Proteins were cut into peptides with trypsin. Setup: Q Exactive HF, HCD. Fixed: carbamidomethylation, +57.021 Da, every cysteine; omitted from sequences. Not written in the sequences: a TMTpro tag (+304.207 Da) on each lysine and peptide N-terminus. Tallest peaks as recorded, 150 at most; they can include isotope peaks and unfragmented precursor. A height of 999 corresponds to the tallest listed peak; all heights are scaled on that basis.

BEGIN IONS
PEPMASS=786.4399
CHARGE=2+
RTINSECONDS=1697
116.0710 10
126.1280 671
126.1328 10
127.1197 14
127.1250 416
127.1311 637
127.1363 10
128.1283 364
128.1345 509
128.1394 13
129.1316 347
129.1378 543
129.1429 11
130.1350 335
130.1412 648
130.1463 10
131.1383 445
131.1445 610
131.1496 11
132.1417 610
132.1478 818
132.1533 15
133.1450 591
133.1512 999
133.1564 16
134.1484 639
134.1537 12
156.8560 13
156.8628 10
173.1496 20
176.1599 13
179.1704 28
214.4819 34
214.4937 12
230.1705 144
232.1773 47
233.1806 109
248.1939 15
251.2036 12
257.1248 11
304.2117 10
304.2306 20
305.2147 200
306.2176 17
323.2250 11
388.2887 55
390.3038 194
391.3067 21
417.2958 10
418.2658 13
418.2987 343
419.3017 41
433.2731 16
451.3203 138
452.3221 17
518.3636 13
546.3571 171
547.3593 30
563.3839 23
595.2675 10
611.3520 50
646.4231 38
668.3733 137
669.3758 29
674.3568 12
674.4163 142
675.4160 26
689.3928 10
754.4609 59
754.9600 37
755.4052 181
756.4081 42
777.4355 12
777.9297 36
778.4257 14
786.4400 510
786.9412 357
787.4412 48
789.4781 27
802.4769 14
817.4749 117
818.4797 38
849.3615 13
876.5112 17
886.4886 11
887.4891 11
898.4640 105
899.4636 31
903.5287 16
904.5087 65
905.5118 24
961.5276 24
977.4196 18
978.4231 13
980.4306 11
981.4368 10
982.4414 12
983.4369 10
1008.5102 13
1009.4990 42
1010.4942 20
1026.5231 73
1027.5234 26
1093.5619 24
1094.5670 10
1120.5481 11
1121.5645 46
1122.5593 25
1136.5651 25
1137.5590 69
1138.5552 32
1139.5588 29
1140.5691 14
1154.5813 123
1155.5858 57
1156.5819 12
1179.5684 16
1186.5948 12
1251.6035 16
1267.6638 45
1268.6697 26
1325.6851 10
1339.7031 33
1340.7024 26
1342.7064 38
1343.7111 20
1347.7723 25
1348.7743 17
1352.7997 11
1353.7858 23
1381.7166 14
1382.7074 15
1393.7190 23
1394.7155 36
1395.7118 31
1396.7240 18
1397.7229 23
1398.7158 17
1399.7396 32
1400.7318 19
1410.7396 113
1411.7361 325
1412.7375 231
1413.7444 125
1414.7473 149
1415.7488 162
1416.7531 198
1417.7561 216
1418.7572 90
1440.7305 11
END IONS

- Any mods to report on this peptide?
  Yep: methylation on E4.

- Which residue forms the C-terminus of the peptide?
  Lysine, i.e. K.

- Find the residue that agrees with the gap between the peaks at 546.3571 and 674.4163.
  gap=128.0592; residue=glutamine (Q); residue mass=128.0586

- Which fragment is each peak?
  [(451.3203, "y1"), (611.3520, "y2"), (668.3733, "y3"), (755.4052, "y4"), (898.4640, "y5"), (1026.5231, "y6"), (1154.5813, "y7"), (418.2987, "b1"), (546.3571, "b2"), (674.4163, "b3"), (817.4749, "b4"), (904.5087, "b5"), (961.5276, "b6"), (1121.5645, "b7"), (1008.5102, "y6-H2O"), (1009.4990, "y6-NH3"), (1136.5651, "y7-H2O"), (1137.5590, "y7-NH3"), (886.4886, "b5-H2O"), (887.4891, "b5-NH3"), (390.3038, "a1"), (518.3636, "a2"), (646.4231, "a3"), (789.4781, "a4"), (876.5112, "a5"), (1093.5619, "a7"), (777.4355, "parent-H2O^2"), (777.9297, "parent-NH3^2"), (786.4400, "parent^2"), (257.1248, "QQ internal"), (305.2147, "tag ion"), (126.1280, "tag reporter"), (126.1328, "tag reporter"), (127.1197, "tag reporter"), (127.1250, "tag reporter"), (127.1311, "tag reporter"), (127.1363, "tag reporter"), (128.1283, "tag reporter"), (128.1345, "tag reporter"), (128.1394, "tag reporter"), (129.1316, "tag reporter"), (129.1378, "tag reporter"), (129.1429, "tag reporter"), (130.1350, "tag reporter"), (130.1412, "tag reporter"), (130.1463, "tag reporter"), (131.1383, "tag reporter"), (131.1445, "tag reporter"), (131.1496, "tag reporter"), (132.1417, "tag reporter"), (132.1478, "tag reporter"), (132.1533, "tag reporter"), (133.1450, "tag reporter"), (133.1512, "tag reporter"), (133.1564, "tag reporter"), (134.1484, "tag reporter"), (134.1537, "tag reporter"), (306.2176, "tag ion isotope"), (391.3067, "a1 isotope"), (419.3017, "b1 isotope"), (452.3221, "y1 isotope"), (547.3593, "b2 isotope"), (669.3758, "y3 isotope"), (675.4160, "b3 isotope"), (756.4081, "y4 isotope"), (778.4257, "parent-NH3^2 isotope"), (786.9412, "parent^2 isotope"), (787.4412, "parent^2 2nd isotope"), (818.4797, "b4 isotope"), (899.4636, "y5 isotope"), (905.5118, "b5 isotope"), (1010.4942, "y6-NH3 isotope"), (1027.5234, "y6 isotope"), (1094.5670, "a7 isotope"), (1122.5593, "b7 isotope"), (1138.5552, "y7-NH3 isotope"), (1139.5588, "y7-NH3 2nd isotope"), (1140.5691, "y7-NH3 3rd isotope"), (1155.5858, "y7 isotope"), (1156.5819, "y7 2nd isotope")]

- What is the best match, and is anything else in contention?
  * IQQE(+14.02)SGCK (prob. 0.90)

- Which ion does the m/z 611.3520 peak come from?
  mz=611.3520; ion=y2; description=the last 2 residues (CK), charge 1+